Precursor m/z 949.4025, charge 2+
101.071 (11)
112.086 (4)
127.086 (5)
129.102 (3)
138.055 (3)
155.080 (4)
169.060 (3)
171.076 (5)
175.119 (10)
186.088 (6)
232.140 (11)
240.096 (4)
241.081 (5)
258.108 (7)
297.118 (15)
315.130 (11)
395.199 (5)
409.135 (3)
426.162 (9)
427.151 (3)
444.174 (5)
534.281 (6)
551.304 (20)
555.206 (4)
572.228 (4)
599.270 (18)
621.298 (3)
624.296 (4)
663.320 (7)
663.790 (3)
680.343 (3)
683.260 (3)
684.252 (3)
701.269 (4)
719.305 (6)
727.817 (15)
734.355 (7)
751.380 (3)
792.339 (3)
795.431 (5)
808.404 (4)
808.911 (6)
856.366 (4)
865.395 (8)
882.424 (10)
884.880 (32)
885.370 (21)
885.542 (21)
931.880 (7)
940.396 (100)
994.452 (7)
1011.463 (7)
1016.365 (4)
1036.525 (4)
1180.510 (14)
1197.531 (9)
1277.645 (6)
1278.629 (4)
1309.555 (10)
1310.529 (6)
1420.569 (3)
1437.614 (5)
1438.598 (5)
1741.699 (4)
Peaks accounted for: 175.119 y1 +R, 232.140 y2 +G, 551.304 y4 +YR, 680.343 y5 +E, 751.380 y6 +A, 882.424 y7 +M, 1011.463 y8 +E, 1197.531 y10 +GE, 599.270 y10++, 663.790 y11++ +E, 727.817 y12++ +Q, 792.339 y13++ +E, 856.366 y14++ +Q, 884.880 y15++ +G, 315.130 b3 +EGQ, 444.174 b4 +E, 572.228 b5 +Q, 701.269 b6 +E, 1016.365 b9 +GEE, 534.281 y4-NH3, 663.320 y5-NH3, 734.355 y6-NH3, 865.395 y7-NH3, 994.452 y8-NH3, 1180.510 y10-NH3, 1309.555 y11-NH3, 1437.614 y12-NH3, 719.305 y12-NH3++, 169.060 b2-H2O, 297.118 b3-H2O, 426.162 b4-H2O, 427.151 b4-NH3, 555.206 b5-NH3, 683.260 b6-H2O, 684.252 b6-NH3, 940.396 precursor-H2O++, 186.088 internal-GQ, 240.096 internal-QE-H2O, 258.108 internal-QE, 101.071 Q immonium, 112.086 R-NH3 immonium
Best match: EGQEQEGEEMAEYRGR
Estimated confidence: firm
Also possible: none in contention
Modifications: none
Formula: C75H116N24O32S
Precursor error: -0.2 ppm
Matched intensity: 76%
Bonds covered: 13 of 15
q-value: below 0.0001
Measured neutral mass: 1896.790 Da

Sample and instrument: Digestion protease: trypsin. Note that the instrument was Orbitrap Exploris 480.